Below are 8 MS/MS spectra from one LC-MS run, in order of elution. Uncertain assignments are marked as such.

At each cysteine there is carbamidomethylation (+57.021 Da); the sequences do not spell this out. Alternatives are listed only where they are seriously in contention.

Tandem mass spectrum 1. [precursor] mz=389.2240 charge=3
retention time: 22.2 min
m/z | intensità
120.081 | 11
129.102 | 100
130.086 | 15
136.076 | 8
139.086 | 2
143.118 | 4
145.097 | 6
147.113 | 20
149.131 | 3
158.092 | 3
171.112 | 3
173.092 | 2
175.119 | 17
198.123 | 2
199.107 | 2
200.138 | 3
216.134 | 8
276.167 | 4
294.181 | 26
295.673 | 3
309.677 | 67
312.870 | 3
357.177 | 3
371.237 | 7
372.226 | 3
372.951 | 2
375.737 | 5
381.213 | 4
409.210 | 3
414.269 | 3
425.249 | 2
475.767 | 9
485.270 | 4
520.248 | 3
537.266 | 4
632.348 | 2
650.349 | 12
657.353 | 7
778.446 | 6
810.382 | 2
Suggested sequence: SKTAKLQDFK, probability 99%
Matched intensity: 60%
Bonds covered: 8 of 9
Assigned peaks:
- y1-H2O, 129.10
- y2, 294.18
- y1, 147.11
- y1-NH3, 130.09
- y5, 650.35
- immonium F, 120.08
- y8 2+, 475.77
- b2, 216.13
- y6, 778.45
- internal-KLQD, 485.27
- y4, 537.27
- y6-NH3 2+, 381.21
- internal-TAKL, 414.27
- y3, 409.21
- internal-LQD, 357.18
- b2-H2O, 198.12
- y7 2+, 425.25
- b2-NH3, 199.11

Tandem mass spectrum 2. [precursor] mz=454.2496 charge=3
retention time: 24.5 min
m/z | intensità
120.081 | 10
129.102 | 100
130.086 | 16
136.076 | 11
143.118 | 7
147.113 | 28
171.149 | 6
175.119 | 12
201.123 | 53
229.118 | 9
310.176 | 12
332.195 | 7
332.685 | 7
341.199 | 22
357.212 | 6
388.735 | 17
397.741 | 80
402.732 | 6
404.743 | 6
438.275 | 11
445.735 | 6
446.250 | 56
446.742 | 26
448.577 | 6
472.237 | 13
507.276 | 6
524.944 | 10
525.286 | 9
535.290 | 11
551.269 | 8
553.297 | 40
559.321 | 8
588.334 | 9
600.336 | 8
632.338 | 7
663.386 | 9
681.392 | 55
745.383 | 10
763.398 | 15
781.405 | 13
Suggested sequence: PSRKFADGEVVR, probability 90%
Matched intensity: 10%
Bonds covered: 5 of 11
Assigned peaks:
- b3, 341.20
- y1, 175.12
- y7, 745.38
- immonium F, 120.08
- y5, 559.32
- y11 2+, 632.34
- prec-NH3 3+, 448.58

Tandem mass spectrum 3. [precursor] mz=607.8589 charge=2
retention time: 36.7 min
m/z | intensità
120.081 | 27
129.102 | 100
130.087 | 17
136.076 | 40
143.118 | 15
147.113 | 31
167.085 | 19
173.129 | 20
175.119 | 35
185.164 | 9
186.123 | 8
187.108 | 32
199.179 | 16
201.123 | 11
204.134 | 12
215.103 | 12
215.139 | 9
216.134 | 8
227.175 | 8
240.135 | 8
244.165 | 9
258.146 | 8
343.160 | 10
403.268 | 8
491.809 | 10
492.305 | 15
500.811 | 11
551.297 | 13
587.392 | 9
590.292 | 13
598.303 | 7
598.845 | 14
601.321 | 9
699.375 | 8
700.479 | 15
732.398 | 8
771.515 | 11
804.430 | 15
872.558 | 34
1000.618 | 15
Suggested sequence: DVQTALALAKGK, probability 99%
Matched intensity: 55%
Bonds covered: 9 of 11
Assigned peaks:
- y1-H2O, 129.10
- y9, 872.56
- a2, 187.11
- y1, 147.11
- y1-NH3, 130.09
- y10, 1000.62
- y7, 700.48
- y10-NH3 2+, 492.31
- prec-H2O 2+, 598.85
- b2, 215.10
- y2, 204.13
- y10 2+, 500.81
- y8, 771.52
- b3, 343.16
- y10-H2O 2+, 491.81
- y6, 587.39
- y2-H2O, 186.12
- y4, 403.27
- b7, 699.38

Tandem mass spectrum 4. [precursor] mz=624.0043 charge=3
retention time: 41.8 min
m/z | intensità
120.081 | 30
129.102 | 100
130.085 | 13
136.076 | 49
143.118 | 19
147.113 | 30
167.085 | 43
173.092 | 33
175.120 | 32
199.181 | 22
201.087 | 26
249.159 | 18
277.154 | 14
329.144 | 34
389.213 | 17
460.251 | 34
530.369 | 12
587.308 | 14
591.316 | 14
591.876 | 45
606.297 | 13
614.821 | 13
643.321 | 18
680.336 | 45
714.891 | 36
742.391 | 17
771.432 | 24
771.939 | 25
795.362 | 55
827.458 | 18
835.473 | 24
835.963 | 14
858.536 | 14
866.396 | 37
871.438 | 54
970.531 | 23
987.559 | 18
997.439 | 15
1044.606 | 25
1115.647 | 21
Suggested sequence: AEQINQAAGEASAVLAKAK, probability 90%
Matched intensity: 41%
Bonds covered: 8 of 18
Assigned peaks:
- y1-H2O, 129.10
- b9-NH3, 866.40
- y15 2+, 714.89
- b3, 329.14
- a2, 173.09
- y1, 147.11
- b2, 201.09
- y11, 1044.61
- y16 2+ 13C, 771.94
- y16 2+, 771.43
- y17 2+, 835.47
- y12, 1115.65
- y9, 858.54
- y1-NH3, 130.09
- y5, 530.37
Further peaks fit a co-eluting peptide: SKPGAAMVEMADGYAVDR (3+, m/z 623.29): y1 175.12, y3 389.21, y4 460.25, b7 643.32, y6 680.34, b8 742.39, y7 795.36, b9 871.44, y9 997.44

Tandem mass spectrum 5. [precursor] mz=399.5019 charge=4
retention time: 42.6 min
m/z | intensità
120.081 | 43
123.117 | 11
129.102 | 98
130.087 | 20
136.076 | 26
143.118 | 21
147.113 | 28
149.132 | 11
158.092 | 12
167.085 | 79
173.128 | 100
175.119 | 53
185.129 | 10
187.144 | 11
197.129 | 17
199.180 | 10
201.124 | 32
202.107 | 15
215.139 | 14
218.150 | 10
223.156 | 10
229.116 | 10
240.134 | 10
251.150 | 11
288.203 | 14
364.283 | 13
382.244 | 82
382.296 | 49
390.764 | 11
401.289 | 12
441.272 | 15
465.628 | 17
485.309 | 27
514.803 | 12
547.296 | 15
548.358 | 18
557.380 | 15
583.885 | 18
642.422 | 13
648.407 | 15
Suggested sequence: SIVEKIQAKLPGIAK, probability 90%
Matched intensity: 36%
Bonds covered: 6 of 14
Assigned peaks:
- a2, 173.13
- y1-H2O, 129.10
- b2, 201.12
- y1, 147.11
- y5, 485.31
- y1-NH3, 130.09
- y11 2+, 583.89
- y13 3+, 465.63
- y12 2+, 648.41
- y2, 218.15

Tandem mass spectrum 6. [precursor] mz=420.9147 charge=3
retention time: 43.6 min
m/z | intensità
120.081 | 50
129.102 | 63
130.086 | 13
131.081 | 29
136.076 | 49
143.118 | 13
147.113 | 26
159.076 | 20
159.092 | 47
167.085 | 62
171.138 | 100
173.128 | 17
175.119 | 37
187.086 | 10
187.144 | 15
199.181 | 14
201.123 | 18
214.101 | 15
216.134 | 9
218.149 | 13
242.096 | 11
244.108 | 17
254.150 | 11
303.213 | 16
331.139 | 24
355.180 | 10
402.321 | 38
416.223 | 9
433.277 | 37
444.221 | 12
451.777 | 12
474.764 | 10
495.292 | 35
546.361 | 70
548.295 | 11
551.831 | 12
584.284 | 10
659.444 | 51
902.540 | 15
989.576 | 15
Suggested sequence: GTLSGWILSKAK, probability 99%
Matched intensity: 53%
Bonds covered: 8 of 11
Assigned peaks:
- y5, 546.36
- y1-H2O, 129.10
- y6, 659.44
- immonium W, 159.09
- y4, 433.28
- y9 2+, 495.29
- a2, 131.08
- y1, 147.11
- internal-SGW, 331.14
- b2, 159.08
- y2-NH3, 201.12
- internal-GW, 244.11
- y9, 989.58
- y8, 902.54
- y1-NH3, 130.09
- y2, 218.15
- y10 2+, 551.83
- y8 2+, 451.78
- internal-LSGW, 444.22
- b3-H2O, 254.15
- b6-H2O, 584.28
- internal-SK, 216.13

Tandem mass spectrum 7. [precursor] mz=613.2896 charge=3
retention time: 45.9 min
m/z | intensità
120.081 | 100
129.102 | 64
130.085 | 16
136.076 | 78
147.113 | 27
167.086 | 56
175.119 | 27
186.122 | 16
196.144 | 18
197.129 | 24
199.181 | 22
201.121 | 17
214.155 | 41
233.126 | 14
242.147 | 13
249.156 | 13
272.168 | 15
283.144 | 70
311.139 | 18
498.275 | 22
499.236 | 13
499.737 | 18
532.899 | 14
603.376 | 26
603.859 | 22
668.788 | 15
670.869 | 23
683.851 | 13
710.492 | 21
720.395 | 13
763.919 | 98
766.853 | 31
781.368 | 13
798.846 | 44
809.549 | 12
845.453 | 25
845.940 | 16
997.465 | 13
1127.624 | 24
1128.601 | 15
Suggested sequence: QIPYTM(ox)MKFACFER, probability 30%; QIPYTMM(ox)KFACFER, probability 30%; other, probability 40%
Localization is not certain.
Assigned peaks for the leading candidate:
- immonium F, 120.08
- immonium Y, 136.08
- y12 2+, 798.85
- a2, 214.16
- y12-CH4SO 2+, 766.85
- y1, 175.12
- y10 2+, 668.79
- b2, 242.15

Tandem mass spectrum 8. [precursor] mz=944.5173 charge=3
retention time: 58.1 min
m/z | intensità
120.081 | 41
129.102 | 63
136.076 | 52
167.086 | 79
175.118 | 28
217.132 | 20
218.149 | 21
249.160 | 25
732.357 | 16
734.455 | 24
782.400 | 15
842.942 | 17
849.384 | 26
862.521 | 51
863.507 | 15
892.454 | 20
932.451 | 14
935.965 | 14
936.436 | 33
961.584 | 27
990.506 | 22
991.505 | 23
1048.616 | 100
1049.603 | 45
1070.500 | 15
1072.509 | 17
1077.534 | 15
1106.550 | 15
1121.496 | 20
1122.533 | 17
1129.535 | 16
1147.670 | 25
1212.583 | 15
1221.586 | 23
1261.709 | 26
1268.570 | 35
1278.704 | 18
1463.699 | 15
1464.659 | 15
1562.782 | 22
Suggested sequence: IYKSDGIKGLYQGFNVSVQGIIIYR, probability 90%
Matched intensity: 38%
Bonds covered: 7 of 24
Assigned peaks:
- y9, 1048.62
- immonium Y, 136.08
- y7, 862.52
- immonium F, 120.08
- y1, 175.12
- y8, 961.58
- y11, 1261.71
- y10, 1147.67
- a2, 249.16
- y6, 734.46
- b15 2+, 842.94

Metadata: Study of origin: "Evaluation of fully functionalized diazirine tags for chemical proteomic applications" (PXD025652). This sample is of Homo sapiens origin. Digestion of the proteins employed trypsin. Fragmentation by HCD; spectra measured on Orbitrap Fusion Lumos.